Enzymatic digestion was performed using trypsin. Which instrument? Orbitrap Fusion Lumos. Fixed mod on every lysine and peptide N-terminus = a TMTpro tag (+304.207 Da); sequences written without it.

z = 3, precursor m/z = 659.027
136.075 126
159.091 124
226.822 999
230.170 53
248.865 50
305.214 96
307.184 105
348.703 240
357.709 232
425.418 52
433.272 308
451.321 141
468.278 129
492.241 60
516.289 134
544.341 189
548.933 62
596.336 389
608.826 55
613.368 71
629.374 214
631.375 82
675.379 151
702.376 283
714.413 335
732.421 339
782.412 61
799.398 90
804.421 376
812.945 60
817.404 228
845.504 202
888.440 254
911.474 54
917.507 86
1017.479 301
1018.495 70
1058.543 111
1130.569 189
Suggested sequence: QPTTIIEAS(fo)PLTESR (90%)
Modified residues: formylation on S9; Formula: C79[13C]7H144N20[15N]2O30; Monoisotopic mass: 1974.0594 Da; Intensity explained: 40%; Backbone bonds with an ion: 9 of 14; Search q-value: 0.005; Order taken from the database: P2-T3, P10-L11, T12-R15
Peak labels: {"732.421": "b4+", "714.413": "b4-H2O+", "433.272": "b1+", "1017.479": "y9+", "702.376": "y6+", "888.440": "y8+", "817.404": "y7+", "845.504": "b5+", "1130.569": "y10+", "305.214": "whole tag", "799.398": "y7-H2O+", "631.375": "b3+", "613.368": "b3-H2O+", "492.241": "y4+"}